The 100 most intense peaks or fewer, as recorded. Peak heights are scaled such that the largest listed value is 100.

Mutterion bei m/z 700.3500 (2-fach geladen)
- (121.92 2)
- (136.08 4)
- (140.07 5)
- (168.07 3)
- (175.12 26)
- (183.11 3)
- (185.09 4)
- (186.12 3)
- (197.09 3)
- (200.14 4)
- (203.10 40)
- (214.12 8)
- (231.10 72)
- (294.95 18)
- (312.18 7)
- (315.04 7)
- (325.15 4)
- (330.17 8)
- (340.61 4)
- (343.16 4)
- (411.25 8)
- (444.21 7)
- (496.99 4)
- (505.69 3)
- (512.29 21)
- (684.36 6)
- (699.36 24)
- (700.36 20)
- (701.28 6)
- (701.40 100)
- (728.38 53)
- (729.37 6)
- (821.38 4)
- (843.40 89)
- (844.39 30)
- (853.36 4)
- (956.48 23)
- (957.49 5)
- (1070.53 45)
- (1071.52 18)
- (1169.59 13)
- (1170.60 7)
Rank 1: TEVNIDSETVHR (99%)
Chemical formula: C57H94N18O23 | Calculated monoisotopic mass: 1398.6739 Da | Error: +8.2 ppm | Backbone bonds with an ion: 9 of 11 | Source protein: Biorientation of chromosomes in cell division protein 1-like 1 (BOD1L1, Q8NFC6) | Protein's organism: Homo sapiens | Stretches of unproven order: T1-E2, S7-E8
Ion assignments: 175.12 -> y1, 186.12 -> internal-VN-CO, 203.10 -> a2, 214.12 -> internal-VN, 231.10 -> b2, 312.18 -> y2, 325.15 -> internal-EVN-H2O, 330.17 -> b3, 343.16 -> internal-EVN, 411.25 -> y3, 444.21 -> b4, 512.29 -> y4, 728.38 -> y6, 729.37 -> y6 iso1, 843.40 -> y7, 956.48 -> y8, 957.49 -> y8 iso1, 1070.53 -> y9, 1071.52 -> y9 iso1, 1169.59 -> y10, 1170.60 -> y10 iso1

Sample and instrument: The sample under study is from Homo sapiens. Which fragmentation method? HCD.